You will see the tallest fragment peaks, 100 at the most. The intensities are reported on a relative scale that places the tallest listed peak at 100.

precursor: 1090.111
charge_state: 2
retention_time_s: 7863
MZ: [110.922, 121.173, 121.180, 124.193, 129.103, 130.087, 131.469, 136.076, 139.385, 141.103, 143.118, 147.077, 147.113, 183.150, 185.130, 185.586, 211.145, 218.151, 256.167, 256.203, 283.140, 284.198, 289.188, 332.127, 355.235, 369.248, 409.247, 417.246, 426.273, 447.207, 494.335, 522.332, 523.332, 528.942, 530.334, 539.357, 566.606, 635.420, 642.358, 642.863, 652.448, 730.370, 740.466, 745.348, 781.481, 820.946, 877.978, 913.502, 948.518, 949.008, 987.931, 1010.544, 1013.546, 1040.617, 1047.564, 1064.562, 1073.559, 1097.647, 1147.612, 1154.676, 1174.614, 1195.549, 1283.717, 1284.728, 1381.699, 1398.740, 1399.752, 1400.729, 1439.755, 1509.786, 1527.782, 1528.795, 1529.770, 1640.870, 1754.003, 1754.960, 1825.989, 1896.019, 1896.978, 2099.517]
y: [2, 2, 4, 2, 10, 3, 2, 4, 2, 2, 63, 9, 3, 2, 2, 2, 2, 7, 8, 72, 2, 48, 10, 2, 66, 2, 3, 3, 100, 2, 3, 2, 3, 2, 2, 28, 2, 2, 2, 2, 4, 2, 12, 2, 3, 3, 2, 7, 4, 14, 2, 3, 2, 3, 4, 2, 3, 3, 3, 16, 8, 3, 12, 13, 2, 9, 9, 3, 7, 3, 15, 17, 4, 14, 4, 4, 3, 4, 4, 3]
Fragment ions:
  147.11 y1
  218.15 y2
  289.19 y3
  417.25 y4
  530.33 y5
  740.47 y7
  1040.62 y10
  1097.65 y11
  1154.68 y12
  1283.72 y13
  642.36 y13^2
  1398.74 y14
  1527.78 y15
  1640.87 y16
  820.95 y16^2
  1896.02 y19
  948.52 y19^2
  284.20 b2
  355.24 b3
  426.27 b4
  539.36 b5
  652.45 b6
  781.48 b7
  1439.76 b14
  129.10 y1-H2O
  130.09 y1-NH3
  1381.70 y14-NH3
  1509.79 y15-H2O
  1064.56 b10-H2O
  143.12 a1
  256.20 a2
  183.15 PL-CO internal
  185.13 LA internal
  211.15 PL internal
  256.17 LAA internal
  369.25 LAAL internal
  642.86 y13^2 iso1
  1284.73 y13 iso1
  1399.75 y14 iso1
  1528.80 y15 iso1
Top hit: [Carbamidomethyl]-LLAALLEDEGGSGRPLLQAAK
ID confidence: 70%
Other candidates: something else, 30%
Observed mass: 2178.207 Da

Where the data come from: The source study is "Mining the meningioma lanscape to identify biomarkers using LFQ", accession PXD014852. Source species: Homo sapiens. Experimental condition: material: brain tumor tissue; clinical group: meningioma. The protease here was trypsin. Mass spectrometer: Q Exactive. Fragmentation method: HCD.